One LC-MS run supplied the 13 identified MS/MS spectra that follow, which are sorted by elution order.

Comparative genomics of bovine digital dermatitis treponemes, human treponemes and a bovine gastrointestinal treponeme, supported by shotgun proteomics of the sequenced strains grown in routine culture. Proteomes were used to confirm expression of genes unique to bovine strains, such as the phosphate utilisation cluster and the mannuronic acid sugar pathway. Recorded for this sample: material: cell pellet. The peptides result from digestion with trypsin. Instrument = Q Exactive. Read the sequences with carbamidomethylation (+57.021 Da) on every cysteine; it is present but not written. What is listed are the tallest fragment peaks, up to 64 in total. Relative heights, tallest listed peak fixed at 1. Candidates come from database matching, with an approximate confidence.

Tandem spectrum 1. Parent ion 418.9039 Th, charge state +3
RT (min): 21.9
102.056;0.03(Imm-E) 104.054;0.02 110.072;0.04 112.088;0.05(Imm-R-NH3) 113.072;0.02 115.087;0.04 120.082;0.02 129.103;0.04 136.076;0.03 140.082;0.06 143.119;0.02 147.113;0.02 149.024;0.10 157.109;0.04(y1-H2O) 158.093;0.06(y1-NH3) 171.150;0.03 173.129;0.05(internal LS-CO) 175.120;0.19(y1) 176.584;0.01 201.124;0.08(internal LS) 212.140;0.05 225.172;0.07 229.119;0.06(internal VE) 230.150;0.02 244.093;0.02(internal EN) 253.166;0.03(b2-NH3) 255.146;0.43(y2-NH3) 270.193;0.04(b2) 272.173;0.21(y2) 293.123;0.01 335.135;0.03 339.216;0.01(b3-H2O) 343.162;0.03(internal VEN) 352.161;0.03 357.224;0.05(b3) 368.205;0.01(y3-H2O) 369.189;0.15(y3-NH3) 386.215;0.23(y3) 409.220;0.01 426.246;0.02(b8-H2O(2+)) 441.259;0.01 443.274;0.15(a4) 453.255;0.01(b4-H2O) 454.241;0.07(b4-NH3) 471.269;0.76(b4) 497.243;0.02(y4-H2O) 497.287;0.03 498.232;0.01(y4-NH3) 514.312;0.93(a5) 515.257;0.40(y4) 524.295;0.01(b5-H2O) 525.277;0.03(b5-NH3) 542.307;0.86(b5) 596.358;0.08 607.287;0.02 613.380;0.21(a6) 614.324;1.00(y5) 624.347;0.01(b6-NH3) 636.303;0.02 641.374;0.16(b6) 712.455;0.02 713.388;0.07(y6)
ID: RLSNAVVENPR (0.99)
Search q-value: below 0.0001
Measured neutral mass: 1253.690 Da
Order not shown by the fragments: R1-L2

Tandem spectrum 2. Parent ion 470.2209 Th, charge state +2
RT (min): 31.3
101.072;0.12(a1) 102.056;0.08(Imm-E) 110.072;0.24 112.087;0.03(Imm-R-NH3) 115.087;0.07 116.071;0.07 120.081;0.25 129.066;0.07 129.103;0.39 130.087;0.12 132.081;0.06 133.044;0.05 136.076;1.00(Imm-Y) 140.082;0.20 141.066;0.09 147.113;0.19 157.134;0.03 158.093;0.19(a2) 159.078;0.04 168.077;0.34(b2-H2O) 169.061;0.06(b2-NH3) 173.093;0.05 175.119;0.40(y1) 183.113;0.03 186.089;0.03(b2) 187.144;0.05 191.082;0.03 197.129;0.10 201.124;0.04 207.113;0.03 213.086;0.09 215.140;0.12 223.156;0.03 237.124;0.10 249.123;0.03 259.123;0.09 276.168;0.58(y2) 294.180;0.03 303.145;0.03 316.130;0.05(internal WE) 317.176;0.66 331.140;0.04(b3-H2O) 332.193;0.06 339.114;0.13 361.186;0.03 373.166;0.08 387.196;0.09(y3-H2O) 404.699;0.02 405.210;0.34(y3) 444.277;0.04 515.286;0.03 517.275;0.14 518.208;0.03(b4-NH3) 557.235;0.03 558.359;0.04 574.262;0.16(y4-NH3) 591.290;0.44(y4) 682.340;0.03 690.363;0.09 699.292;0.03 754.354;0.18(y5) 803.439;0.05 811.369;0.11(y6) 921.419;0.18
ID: QGYWETR (0.99)
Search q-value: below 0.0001
Measured neutral mass: 938.427 Da
Order not shown by the fragments: none

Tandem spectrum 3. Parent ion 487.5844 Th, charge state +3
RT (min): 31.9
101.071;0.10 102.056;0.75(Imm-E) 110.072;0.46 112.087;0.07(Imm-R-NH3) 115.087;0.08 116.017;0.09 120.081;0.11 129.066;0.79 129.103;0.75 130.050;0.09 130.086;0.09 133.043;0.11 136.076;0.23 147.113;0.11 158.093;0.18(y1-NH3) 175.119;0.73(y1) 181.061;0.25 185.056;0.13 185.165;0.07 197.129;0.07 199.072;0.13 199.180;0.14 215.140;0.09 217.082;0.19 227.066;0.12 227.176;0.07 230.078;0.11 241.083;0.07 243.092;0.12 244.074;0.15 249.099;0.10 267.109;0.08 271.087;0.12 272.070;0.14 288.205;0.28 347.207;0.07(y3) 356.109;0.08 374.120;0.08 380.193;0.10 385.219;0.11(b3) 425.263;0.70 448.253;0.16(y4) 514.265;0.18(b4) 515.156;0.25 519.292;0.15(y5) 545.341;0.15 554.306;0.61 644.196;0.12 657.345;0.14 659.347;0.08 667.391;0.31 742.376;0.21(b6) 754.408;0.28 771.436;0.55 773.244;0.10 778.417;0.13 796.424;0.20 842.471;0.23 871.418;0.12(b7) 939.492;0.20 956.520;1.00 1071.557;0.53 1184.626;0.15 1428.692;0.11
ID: RLDEIDEAATTAR (0.90)
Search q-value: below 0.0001
Measured neutral mass: 1459.731 Da
Order not shown by the fragments: R1-D3, I5-D6, T11-A12

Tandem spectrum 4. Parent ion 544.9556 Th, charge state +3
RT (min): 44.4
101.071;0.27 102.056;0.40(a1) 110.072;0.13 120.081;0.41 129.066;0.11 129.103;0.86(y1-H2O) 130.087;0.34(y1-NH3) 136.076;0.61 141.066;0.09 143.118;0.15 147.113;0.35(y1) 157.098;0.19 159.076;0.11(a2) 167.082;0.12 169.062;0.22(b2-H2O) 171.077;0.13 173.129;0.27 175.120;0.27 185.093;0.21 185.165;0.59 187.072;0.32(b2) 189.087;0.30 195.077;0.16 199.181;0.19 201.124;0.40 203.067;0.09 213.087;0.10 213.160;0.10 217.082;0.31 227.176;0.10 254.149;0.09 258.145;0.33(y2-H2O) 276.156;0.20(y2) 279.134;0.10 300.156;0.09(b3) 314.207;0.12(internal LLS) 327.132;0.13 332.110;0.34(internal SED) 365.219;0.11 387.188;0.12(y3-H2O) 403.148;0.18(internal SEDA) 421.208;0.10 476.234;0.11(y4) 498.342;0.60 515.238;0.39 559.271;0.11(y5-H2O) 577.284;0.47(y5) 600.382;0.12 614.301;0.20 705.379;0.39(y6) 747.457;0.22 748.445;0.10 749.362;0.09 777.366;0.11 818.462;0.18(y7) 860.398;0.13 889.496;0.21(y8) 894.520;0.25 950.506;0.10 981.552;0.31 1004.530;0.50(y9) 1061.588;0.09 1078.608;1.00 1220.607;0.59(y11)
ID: EGLLSEDALKTAEEK (0.90)
Measured neutral mass: 1631.845 Da
Order not shown by the fragments: E1-G2, S5-E6, A12-E13
Probably mixed in: IVQTDPSFFTRPVK (3+), giving b2 = 213.160, y5 = 600.382, y6 = 747.457, y7 = 894.520, y8 = 981.552, y9 = 1078.608

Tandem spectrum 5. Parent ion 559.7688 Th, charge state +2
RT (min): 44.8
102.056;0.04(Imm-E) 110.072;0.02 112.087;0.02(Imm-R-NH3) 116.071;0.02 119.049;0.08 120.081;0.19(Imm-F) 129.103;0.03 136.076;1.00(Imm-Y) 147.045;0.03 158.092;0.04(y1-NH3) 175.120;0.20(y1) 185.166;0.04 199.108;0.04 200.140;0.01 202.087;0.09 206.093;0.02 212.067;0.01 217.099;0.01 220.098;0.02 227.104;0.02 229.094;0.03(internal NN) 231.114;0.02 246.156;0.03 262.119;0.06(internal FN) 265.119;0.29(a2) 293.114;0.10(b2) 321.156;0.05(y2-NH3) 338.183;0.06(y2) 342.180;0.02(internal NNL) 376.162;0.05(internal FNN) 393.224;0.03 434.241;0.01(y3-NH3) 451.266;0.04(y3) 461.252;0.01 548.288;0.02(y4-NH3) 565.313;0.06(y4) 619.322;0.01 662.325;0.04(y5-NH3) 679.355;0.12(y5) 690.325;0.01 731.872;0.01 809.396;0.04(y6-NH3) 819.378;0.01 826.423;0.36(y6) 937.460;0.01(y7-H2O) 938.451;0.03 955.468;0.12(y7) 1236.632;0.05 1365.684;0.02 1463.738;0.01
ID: YEFNNLYR (0.85); YEFNNIYR (0.10)
Measured neutral mass: 1117.523 Da
Order not shown by the fragments: none

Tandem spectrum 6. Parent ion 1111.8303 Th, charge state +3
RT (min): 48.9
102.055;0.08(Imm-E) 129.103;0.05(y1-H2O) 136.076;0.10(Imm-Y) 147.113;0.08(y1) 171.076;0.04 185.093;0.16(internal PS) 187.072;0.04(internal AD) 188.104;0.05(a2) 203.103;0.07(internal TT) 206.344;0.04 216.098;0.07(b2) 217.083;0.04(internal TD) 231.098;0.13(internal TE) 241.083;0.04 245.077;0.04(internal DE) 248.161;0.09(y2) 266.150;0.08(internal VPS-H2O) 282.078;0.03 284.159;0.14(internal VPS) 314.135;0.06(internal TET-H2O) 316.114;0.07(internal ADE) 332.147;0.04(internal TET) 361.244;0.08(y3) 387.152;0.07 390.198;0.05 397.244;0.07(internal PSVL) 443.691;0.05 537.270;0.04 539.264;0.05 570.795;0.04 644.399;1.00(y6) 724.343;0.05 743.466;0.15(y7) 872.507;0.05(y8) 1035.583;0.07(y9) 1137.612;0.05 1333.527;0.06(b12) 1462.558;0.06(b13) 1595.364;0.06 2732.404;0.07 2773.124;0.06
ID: NTDDEERASADEESSTETTETYEVPSVLTK (0.90)
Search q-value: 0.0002
Measured neutral mass: 3332.469 Da
Order not shown by the fragments: N1-T2, D3-E12, S14-T21, P25-V27

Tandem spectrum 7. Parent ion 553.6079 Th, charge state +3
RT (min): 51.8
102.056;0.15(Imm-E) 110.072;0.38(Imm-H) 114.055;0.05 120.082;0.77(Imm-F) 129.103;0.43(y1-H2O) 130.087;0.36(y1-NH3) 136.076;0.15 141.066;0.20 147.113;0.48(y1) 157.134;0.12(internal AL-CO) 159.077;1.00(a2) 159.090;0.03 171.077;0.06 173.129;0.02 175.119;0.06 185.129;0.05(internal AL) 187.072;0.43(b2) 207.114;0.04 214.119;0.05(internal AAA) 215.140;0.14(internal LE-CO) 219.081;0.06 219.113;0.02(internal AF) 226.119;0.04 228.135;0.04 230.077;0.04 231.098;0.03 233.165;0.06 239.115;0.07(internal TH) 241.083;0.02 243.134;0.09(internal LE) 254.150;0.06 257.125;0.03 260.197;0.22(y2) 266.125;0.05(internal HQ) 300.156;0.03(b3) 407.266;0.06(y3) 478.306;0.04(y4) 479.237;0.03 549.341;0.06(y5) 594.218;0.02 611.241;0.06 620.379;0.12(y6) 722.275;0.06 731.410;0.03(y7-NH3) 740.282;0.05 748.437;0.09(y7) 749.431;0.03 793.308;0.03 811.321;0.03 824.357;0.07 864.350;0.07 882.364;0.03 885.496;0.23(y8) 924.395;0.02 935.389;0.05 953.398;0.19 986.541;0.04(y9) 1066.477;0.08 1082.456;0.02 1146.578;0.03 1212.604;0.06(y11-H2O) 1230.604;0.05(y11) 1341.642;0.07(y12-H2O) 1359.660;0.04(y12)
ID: DALEEDTHQAAAFLK (0.99)
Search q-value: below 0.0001
Measured neutral mass: 1657.802 Da
Order not shown by the fragments: D1-A2, E5-D6

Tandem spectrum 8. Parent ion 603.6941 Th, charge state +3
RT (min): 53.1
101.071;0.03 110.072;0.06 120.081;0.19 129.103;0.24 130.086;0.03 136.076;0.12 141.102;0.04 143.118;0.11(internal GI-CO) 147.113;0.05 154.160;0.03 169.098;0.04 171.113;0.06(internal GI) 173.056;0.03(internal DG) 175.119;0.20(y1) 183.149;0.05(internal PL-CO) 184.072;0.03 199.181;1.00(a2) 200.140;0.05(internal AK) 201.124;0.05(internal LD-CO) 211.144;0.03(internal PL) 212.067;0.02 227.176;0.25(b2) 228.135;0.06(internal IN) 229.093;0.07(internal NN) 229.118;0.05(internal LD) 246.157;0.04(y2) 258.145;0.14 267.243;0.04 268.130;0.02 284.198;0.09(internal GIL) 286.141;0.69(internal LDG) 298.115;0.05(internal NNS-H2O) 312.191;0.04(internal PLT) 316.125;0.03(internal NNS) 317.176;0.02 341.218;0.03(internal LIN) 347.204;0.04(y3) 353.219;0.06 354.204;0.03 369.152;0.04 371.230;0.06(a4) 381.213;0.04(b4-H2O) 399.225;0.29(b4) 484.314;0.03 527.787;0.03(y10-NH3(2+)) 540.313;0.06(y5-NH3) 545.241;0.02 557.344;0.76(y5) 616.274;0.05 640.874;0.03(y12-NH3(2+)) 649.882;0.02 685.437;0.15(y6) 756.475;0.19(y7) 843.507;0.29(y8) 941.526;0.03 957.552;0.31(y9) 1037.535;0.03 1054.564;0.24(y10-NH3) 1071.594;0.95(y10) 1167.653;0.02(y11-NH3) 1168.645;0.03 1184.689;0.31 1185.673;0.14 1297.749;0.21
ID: LLDGILINNSAKPLTAR (0.99)
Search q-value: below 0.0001
Measured neutral mass: 1808.060 Da
Order not shown by the fragments: D3-G4, P13-L14

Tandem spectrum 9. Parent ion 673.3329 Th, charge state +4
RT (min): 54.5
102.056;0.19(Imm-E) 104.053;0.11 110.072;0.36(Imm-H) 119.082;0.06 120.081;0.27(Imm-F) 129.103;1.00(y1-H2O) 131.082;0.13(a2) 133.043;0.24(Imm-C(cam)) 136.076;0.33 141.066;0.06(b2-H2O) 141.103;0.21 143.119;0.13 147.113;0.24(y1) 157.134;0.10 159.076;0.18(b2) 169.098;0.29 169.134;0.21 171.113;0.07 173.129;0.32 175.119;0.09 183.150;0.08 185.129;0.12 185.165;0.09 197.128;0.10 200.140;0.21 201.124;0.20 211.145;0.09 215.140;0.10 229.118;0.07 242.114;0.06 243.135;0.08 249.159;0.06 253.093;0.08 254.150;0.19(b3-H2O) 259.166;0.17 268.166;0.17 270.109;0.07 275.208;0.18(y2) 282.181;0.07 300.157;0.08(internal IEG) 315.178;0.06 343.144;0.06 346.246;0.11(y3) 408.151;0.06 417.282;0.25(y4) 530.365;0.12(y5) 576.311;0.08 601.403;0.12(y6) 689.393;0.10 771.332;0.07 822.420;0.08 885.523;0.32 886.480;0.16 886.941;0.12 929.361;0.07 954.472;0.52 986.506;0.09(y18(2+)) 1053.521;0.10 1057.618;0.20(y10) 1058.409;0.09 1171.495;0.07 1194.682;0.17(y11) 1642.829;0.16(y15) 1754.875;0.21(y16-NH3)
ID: ASIEGTCSIEGDEFHDIDIAIAAKK (0.90)
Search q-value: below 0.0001
Measured neutral mass: 2689.302 Da
Order not shown by the fragments: A1-S2, I3-C7, S8-E10, G11-F14, D16-I19

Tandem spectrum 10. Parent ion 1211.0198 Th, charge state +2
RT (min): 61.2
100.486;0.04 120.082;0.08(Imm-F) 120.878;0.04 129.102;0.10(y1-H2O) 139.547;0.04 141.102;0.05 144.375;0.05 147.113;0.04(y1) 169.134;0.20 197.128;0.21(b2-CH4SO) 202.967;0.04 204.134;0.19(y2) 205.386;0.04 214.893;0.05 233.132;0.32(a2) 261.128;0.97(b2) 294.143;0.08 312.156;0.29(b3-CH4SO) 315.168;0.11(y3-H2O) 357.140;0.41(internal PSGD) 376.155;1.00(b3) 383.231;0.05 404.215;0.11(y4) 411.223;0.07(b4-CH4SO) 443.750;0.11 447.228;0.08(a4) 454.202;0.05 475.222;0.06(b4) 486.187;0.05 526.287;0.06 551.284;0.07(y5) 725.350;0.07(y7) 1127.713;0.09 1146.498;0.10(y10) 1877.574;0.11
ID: M(ox)LDVPSGDITDDFCNSSFAEGK (0.90)
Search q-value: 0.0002
Measured neutral mass: 2420.025 Da
Order not shown by the fragments: M1-L2, P5-D12, F13-N15, A19-E20

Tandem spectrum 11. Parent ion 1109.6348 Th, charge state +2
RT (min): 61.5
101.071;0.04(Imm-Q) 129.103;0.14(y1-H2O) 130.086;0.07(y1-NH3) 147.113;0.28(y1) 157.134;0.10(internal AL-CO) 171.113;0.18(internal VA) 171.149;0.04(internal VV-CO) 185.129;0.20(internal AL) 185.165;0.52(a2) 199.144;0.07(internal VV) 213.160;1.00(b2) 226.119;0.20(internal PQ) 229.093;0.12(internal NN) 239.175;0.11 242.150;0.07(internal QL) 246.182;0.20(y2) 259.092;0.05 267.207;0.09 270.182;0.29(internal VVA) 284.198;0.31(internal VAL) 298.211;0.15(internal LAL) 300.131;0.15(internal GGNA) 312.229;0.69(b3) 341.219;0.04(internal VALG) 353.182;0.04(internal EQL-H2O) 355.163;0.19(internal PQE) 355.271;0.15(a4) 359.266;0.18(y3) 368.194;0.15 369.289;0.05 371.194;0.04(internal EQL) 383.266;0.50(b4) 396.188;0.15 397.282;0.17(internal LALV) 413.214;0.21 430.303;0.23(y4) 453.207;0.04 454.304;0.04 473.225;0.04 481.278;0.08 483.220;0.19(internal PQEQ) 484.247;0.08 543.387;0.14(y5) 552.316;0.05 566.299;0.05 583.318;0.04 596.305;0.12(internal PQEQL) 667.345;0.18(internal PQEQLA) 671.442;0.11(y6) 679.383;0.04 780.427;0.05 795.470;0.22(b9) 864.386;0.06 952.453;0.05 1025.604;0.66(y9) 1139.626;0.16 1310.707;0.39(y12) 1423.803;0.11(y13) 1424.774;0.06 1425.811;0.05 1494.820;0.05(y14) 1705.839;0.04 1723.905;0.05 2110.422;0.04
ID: IVVALGGNALGNNPQEQLALVK (0.99)
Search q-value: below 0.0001
Measured neutral mass: 2217.255 Da
Order not shown by the fragments: I1-V2, L5-N8, G11-N13, P14-E16

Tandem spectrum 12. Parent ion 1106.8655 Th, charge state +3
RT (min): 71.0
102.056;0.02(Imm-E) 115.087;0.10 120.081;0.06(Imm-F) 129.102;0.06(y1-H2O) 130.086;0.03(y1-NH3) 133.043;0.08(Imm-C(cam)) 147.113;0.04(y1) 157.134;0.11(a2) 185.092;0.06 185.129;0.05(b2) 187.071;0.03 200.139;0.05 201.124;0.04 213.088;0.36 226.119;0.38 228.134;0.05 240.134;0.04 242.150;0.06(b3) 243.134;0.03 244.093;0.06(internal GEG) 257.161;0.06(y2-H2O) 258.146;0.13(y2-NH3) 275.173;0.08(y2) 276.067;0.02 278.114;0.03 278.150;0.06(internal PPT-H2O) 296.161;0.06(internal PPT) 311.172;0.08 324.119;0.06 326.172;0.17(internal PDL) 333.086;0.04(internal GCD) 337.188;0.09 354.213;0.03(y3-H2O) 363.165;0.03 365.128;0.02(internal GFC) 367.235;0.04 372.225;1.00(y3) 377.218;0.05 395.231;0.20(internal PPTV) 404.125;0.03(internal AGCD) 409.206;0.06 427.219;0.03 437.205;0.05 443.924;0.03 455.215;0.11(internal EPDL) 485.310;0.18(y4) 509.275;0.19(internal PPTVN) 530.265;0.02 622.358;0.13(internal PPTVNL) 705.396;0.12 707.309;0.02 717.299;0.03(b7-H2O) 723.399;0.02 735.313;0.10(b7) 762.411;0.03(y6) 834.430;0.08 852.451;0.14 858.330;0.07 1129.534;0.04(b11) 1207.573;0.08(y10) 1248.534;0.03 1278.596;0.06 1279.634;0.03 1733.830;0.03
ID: AIGEGFCPPTVNLTEPDLEAGCDLNYLPQK (0.90)
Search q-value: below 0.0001
Measured neutral mass: 3317.575 Da
Order not shown by the fragments: A1-I2, E4-C7, P8-V11, N12-A20, G21-L24, N25-Y26

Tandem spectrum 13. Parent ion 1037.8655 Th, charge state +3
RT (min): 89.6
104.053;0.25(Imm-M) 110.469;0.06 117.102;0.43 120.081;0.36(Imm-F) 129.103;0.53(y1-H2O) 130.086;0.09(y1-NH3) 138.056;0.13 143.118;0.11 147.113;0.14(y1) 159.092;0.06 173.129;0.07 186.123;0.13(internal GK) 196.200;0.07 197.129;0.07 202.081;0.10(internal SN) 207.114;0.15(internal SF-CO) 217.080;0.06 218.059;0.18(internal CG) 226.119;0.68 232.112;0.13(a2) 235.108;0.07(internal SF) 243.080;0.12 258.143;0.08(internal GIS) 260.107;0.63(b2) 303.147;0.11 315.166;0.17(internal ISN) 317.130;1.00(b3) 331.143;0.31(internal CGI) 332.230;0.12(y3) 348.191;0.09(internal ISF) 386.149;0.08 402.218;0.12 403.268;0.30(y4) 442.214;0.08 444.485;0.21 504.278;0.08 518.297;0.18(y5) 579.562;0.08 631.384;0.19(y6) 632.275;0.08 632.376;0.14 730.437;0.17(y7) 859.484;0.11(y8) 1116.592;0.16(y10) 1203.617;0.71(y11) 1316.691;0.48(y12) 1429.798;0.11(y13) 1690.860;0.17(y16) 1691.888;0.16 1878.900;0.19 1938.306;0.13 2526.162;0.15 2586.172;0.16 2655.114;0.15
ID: VCGISFISNLAAGMSSSLLSEQEVLDAGKK (0.90)
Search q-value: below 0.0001
Measured neutral mass: 3110.575 Da
Order not shown by the fragments: V1-C2, I4-M14, E21-Q22, G28-K29